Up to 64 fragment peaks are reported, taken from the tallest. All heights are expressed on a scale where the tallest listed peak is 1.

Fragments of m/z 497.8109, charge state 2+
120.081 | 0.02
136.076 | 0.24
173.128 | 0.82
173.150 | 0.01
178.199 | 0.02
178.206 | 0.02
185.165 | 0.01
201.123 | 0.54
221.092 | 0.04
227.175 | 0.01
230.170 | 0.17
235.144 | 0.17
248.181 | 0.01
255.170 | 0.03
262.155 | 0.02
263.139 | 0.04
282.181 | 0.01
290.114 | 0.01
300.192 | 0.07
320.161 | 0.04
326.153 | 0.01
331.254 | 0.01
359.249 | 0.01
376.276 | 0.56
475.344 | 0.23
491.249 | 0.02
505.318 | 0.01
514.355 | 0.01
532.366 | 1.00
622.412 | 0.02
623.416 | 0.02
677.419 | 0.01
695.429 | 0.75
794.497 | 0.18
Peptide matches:
1) SIVYGVK(tmt)	confident, 99%
Chemical formula: C44[13C]4H80N9[15N]O12
Calculated mass: 993.6062 Da
Precursor error: +1.1 ppm
Backbone bonds with an ion: 5 of 6
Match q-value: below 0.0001
From protein: Shiftless antiviral inhibitor of ribosomal frameshifting protein homolog (Shfl, Q8CAK3)
Position in protein: 45-51
Organism: Mus musculus
Measured neutral mass: 993.607 Da
Assigned peaks: 136.076 [Imm-Y]; 173.128 [a2]; 201.123 [b2]; 221.092 [internal YG]; 230.170 [cleaved tag]; 235.144 [internal VY-CO]; 263.139 [internal VY]; 282.181 [b3-H2O]; 300.192 [b3]; 320.161 [internal VYG]; 359.249 [y1-NH3]; 376.276 [y1]; 475.344 [y2]; 514.355 [y3-H2O]; 532.366 [y3]; 677.419 [y4-H2O]; 695.429 [y4]; 794.497 [y5]

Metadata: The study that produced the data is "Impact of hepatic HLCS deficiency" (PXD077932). The sample analysed here came from Mus musculus. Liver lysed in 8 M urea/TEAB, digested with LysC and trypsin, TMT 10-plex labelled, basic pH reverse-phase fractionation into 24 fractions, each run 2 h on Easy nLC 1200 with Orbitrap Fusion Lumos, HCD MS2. Proteins were cut into peptides with trypsin. Setup: Orbitrap Fusion Lumos, HCD.